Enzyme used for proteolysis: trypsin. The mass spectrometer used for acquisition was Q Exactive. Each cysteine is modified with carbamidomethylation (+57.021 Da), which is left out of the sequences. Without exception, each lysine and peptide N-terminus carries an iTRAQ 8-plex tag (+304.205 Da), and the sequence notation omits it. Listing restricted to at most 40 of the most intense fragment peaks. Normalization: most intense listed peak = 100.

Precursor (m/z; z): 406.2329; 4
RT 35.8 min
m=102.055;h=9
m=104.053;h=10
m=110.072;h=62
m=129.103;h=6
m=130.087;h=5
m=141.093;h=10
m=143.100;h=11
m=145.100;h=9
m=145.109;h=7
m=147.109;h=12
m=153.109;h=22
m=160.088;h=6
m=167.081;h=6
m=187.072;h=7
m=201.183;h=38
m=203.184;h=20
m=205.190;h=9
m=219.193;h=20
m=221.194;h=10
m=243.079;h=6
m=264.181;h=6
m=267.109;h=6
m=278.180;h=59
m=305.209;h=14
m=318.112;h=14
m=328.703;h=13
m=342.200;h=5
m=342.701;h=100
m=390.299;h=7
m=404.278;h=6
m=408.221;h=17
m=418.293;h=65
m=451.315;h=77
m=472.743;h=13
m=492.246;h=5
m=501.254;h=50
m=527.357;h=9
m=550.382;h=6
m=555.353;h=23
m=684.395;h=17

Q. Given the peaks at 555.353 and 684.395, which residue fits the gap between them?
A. Observed difference: 129.042. Matching residue: glutamate (E). Residue mass: 129.043.

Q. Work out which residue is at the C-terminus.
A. Lysine, written K.

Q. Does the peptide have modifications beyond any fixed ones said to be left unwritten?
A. None to report.

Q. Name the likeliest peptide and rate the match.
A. LHEMEGAVK
Probability correct: 99%
Could also be: none

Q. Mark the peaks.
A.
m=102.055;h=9 imm E
m=104.053;h=10 imm M
m=110.072;h=62 imm H
m=129.103;h=6 unassigned
m=130.087;h=5 unassigned
m=141.093;h=10 unassigned
m=143.100;h=11 unassigned
m=145.100;h=9 unassigned
m=145.109;h=7 unassigned
m=147.109;h=12 unassigned
m=153.109;h=22 unassigned
m=160.088;h=6 unassigned
m=167.081;h=6 unassigned
m=187.072;h=7 internal EG
m=201.183;h=38 unassigned
m=203.184;h=20 unassigned
m=205.190;h=9 unassigned
m=219.193;h=20 unassigned
m=221.194;h=10 unassigned
m=243.079;h=6 unassigned
m=264.181;h=6 unassigned
m=267.109;h=6 internal HE
m=278.180;h=59 b2 2+
m=305.209;h=14 tag ion
m=318.112;h=14 internal MEG
m=328.703;h=13 unassigned
m=342.200;h=5 unassigned
m=342.701;h=100 b3 2+
m=390.299;h=7 a1
m=404.278;h=6 unassigned
m=408.221;h=17 b4 2+
m=418.293;h=65 b1
m=451.315;h=77 y1
m=472.743;h=13 b5 2+
m=492.246;h=5 b6-H2O 2+
m=501.254;h=50 b6 2+
m=527.357;h=9 a2
m=550.382;h=6 y2
m=555.353;h=23 b2
m=684.395;h=17 b3